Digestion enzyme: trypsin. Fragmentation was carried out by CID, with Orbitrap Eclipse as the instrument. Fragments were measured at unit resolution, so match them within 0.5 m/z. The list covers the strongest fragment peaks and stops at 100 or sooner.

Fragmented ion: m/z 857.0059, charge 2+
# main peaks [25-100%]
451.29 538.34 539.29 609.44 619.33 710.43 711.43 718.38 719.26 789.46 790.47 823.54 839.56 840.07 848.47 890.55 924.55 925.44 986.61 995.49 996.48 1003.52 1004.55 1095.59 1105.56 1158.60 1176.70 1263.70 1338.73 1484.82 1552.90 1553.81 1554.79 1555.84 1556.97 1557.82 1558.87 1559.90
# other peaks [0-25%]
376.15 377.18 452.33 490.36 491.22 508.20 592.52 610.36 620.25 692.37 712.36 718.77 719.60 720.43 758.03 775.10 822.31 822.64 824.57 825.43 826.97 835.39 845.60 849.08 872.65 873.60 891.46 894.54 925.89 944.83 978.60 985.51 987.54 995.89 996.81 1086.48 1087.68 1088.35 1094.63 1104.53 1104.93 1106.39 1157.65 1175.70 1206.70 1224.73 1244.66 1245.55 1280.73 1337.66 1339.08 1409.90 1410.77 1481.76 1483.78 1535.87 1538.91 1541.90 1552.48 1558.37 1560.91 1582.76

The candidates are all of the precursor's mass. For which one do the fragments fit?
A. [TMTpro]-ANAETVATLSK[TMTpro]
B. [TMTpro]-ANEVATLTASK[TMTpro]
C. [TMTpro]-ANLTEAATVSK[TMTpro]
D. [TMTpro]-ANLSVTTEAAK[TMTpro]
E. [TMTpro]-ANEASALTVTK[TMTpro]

Choose B, [TMTpro]-ANEVATLTASK[TMTpro].

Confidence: 0.99
Peak annotations:
376.15  b1
451.29  y1
452.33  y1 iso1
490.36  b2
538.34  y2
609.44  y3
610.36  y3 iso1
619.33  b3
620.25  b3 iso1
692.37  y4-H2O
710.43  y4
718.38  b4
789.46  b5
823.54  y5
890.55  b6
891.46  b6 iso1
924.55  y6
978.60  y7-NH3
985.51  b7-H2O
995.49  y7
1003.52  b7
1086.48  b8-H2O
1087.68  b8-NH3
1094.63  y8
1104.53  b8
1157.65  b9-H2O
1158.60  b9-NH3
1175.70  b9
1206.70  y9-NH3
1244.66  b10-H2O
1337.66  y10